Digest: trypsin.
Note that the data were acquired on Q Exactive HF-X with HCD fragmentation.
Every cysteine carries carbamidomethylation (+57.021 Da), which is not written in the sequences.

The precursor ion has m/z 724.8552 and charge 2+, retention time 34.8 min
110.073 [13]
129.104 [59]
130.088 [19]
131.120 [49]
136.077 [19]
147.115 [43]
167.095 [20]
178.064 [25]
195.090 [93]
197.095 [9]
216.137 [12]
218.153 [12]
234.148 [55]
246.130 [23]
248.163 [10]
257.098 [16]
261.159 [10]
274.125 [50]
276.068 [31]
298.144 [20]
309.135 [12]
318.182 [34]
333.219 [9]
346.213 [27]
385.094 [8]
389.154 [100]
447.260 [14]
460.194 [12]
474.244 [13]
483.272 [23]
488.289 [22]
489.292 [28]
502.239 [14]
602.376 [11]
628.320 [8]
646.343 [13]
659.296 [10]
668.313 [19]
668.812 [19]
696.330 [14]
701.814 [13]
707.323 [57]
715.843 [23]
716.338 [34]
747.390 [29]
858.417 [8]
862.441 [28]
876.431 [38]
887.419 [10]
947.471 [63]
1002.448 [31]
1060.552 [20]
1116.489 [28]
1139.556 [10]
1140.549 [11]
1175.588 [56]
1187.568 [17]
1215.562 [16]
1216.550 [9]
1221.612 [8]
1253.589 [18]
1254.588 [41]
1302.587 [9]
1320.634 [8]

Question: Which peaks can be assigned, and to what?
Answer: imm H (110.073), y_1-18 (129.104), y_1-17 (130.088), imm Y (136.077), y_1 (147.115), internal-HG-28 (167.095), internal-HG (195.090), y_2 (218.153), a_2 (246.130), b_2 (274.125), internal-CD (276.068), y_4 (346.213), b_3 (389.154), internal-CDLA (460.194), y_9^2+ (474.244), y_5 (483.272), b_4 (502.239), y_6 (646.343), y_12^2+ (668.313), y_12^2+ M+1 (668.812), prec-18^2+ (715.843), prec-17^2+ (716.338), y_7 (747.390), y_8-18 (858.417), y_8 (876.431), y_9 (947.471), y_10 (1060.552), y_11 (1175.588), b_12 (1302.587)

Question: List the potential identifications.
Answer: LCDLAETYHGAAK
Confidence: 0.99

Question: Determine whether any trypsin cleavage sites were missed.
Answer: No.